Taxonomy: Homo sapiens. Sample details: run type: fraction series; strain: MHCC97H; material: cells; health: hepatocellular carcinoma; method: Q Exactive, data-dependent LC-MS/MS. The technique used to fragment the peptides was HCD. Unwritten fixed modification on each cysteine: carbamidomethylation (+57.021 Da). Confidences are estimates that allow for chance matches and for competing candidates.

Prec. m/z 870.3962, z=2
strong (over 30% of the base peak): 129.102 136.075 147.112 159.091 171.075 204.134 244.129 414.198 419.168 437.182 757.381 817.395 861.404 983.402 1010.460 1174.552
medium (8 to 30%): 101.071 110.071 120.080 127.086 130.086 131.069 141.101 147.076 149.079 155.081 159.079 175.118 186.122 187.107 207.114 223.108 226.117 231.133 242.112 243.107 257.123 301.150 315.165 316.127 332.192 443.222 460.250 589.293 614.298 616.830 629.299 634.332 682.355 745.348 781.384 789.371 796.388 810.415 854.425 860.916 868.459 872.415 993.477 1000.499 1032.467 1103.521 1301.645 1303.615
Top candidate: YSWESSKDPAEQQGK, probability 0.99
Molecular formula: C75H110N20O28
Precursor mass error: -1.1 ppm
From protein: Eukaryotic translation initiation factor 4 gamma 1 (EIF4G1, Q04637)
Residues: 1561-1575
Stretches of unproven order: Y1-S2, P9-A10
Peak annotations: 147.112 (y1) | 204.134 (y2) | 332.192 (y3) | 460.250 (y4) | 589.293 (y5) | 757.381 (y7) | 872.415 (y8) | 1000.499 (y9) | 1174.552 (y11) | 1303.615 (y12) | 745.348 (y13^2) | 437.182 (b3) | 983.402 (b8) | 129.102 (y1-H2O) | 130.086 (y1-NH3) | 186.122 (y2-H2O) | 187.107 (y2-NH3) | 315.165 (y3-NH3) | 443.222 (y4-NH3) | 419.168 (b3-H2O) | 223.108 (a2) | 861.404 (p-H2O^2) | 244.129 (int. KD) | 257.123 (int. QQ) | 316.127 (int. WE) | 101.071 (Imm-Q) | 136.075 (Imm-Y) | 159.091 (Imm-W)